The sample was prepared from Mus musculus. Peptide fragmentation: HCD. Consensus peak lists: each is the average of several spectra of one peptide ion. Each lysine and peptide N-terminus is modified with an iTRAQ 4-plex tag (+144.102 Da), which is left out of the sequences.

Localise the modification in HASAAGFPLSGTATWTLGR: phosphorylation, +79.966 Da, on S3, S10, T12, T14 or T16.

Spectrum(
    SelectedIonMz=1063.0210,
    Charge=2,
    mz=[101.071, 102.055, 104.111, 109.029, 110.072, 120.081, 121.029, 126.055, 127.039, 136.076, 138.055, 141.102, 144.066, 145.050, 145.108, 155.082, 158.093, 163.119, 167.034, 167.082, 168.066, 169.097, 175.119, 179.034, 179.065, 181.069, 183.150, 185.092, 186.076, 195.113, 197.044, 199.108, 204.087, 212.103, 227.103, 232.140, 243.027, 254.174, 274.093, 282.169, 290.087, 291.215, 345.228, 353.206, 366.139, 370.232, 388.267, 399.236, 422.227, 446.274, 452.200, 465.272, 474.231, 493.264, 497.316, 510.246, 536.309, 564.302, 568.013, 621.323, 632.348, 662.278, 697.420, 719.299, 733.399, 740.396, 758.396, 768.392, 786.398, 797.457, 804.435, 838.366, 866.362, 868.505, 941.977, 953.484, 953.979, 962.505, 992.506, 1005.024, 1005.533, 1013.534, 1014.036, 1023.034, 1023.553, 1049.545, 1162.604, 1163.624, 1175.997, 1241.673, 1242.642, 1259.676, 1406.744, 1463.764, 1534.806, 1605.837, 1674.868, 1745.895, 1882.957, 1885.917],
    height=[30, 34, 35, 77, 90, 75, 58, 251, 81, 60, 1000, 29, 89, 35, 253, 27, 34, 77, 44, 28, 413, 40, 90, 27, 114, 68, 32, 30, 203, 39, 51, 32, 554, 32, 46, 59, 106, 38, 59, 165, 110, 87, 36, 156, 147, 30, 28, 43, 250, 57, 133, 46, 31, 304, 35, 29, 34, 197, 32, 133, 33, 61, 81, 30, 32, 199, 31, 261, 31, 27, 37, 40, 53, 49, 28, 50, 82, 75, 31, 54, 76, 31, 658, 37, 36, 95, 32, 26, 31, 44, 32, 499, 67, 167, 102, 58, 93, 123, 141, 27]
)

Agreement with y12 at 1259.676, y14 at 1463.764 and y15 at 1534.806 is found for S3 but not for S10. y12 at 1259.676, y14 at 1463.764 and y15 at 1534.806 will fit S3 but will not fit T12. The modification must be on S3, not on T14, to fit y12 at 1259.676, y14 at 1463.764 and y15 at 1534.806. The site is S3: HAS[Phospho]AAGFPLSGTATWTLGR.

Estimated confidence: 0.99
Ions assigned:
y1 175.12
y2 232.14
y3 345.23
y4 446.27
y5 632.35
y6 733.40
y7 804.44
y9 962.51
y10 1049.55
y12 1259.68
y13 1406.74
y14 1463.76
y15 1534.81
y16 1605.84
b1 282.17
b2 353.21
b5 662.28
b6 719.30
b7 866.36
y1-NH3 158.09
y12-H2O 1241.67
y12-NH3 1242.64
y17-H3PO4 1674.87
y18-H3PO4 1745.90
b3-H3PO4 422.23
b4-H3PO4 493.26
b5-H3PO4 564.30
b6-H3PO4 621.32
b7-H3PO4 768.39
a1 254.17
a7 838.37
parent-H3PO4 2+ 1014.04
imm(H) 110.07
imm(F) 120.08
intact tag 145.11